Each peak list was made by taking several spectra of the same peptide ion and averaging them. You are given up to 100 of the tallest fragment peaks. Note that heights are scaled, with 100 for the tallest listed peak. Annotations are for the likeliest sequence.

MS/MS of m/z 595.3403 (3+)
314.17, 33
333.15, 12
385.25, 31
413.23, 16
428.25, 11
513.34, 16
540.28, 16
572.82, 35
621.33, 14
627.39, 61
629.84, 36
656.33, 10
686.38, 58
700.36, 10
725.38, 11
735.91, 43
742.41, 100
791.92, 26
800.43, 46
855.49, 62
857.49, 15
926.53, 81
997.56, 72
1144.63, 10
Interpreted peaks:
385.25 y3+
513.34 y4+
627.39 y5+
742.41 y6+
855.49 y7+
428.25 y7++
926.53 y8+
997.56 y9+
1144.63 y10+
572.82 y10++
629.84 y11++
686.38 y12++
735.91 y13++
800.43 y14++
314.17 b3+
413.23 b4+
725.38 y6-NH3+
621.33 y11-NH3++
791.92 y14-NH3++
333.15 int(NFA)
Best candidate: ALEVLNFAALN(+0.98)NKPIR (90%) or ALEVLNFAALNN(+0.98)KPIR (5%)
Mods: deamidation on N11
Formula: C81H134N22O23

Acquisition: Sampled organism(s): Zea mays. Acquired with CID fragmentation.